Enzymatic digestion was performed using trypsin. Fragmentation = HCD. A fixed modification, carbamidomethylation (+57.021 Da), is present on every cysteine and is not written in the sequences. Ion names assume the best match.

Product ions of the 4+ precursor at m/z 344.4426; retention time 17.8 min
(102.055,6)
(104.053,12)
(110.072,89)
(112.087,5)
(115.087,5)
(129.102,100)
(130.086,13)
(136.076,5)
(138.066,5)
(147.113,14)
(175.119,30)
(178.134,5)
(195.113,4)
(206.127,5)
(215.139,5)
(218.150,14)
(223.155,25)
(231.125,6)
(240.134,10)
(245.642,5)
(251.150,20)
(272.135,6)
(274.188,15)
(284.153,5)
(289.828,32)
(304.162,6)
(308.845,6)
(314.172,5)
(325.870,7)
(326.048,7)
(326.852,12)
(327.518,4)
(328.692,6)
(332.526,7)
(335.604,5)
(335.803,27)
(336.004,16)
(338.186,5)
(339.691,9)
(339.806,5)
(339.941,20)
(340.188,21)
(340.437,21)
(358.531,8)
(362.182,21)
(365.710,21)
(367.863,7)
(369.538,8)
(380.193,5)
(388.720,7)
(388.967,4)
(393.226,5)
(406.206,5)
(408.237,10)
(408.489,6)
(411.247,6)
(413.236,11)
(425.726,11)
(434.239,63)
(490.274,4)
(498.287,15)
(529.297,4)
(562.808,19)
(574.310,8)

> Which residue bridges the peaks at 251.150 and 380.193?
A residue mass of 129.043, that of glutamate (E), matches the observed gap of 129.043.

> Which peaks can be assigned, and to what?
102.055 immonium E, 110.072 immonium H, 112.087 immonium R-17, 136.076 immonium Y, 175.119 y1, 206.127 y3(2+), 223.155 a2, 245.642 b4-18(2+), 251.150 b2, 274.188 y2, 289.828 y6(3+), 314.172 b5-18(2+), 332.526 y7(3+), 339.941 p-18(4+), 340.188 p-17(4+), 340.437 p-17(4+) 13C, 362.182 b3-18, 365.710 y5(2+), 367.863 b8(3+), 380.193 b3, 411.247 y3, 413.236 y9(3+), 425.726 y6-17(2+), 434.239 y6(2+), 490.274 b4-18, 498.287 y7(2+), 562.808 y8(2+), 574.310 y4

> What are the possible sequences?
HIEKHRYHVR [very strong]

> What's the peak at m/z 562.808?
mz=562.808; ion=y8(2+); description=the last 8 residues (EKHRYHVR), charge 2+

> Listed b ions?
b2, b3 and b8.

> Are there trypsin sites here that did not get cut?
Total missed: 2 (after K4 and R6).